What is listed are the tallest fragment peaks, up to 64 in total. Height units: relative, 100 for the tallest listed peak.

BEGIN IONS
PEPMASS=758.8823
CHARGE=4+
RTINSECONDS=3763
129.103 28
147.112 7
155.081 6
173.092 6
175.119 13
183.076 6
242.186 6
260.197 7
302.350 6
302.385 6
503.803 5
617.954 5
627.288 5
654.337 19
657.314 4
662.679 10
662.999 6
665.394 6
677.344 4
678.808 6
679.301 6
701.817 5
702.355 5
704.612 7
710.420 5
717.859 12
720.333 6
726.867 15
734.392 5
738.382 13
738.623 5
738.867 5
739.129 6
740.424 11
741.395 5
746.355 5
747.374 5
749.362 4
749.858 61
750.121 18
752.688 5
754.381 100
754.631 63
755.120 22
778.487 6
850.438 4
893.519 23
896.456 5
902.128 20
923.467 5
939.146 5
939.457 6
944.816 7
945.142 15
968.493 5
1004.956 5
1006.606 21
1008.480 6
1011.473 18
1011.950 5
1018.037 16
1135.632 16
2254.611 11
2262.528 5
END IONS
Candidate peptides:
1. EAQDM[+15.9949]LNHSEKEKNNLEIDLNYKLK (prob. 90%)
Error: +2.6 ppm | Matched intensity: 46% | Bond coverage: 10 of 24 | From protein: Rho-associated protein kinase 1 (ROCK1, Q13464) | Organism: Homo sapiens | Stretches of unproven order: D4-L16, N21-K23
Explained peaks: 129.10: y1-H2O, 147.11: y1, 173.09: a2, 183.08: b2-H2O, 242.19: y2-H2O, 260.20: y2, 503.80: y8++, 665.39: y5, 754.38: parent-H2O++++, 754.63: parent-NH3++++, 778.49: y6, 893.52: y7, 902.13: y22+++, 944.82: y23+++, 945.14: y23+++ 13C, 968.49: y24+++, 1004.96: b17-H2O++, 1006.61: y8, 1135.63: y9

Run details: organism=Homo sapiens. Experimental condition: material: cultured breast cancer cells. The protein sample was treated with trypsin for digestion. Fragmented by HCD.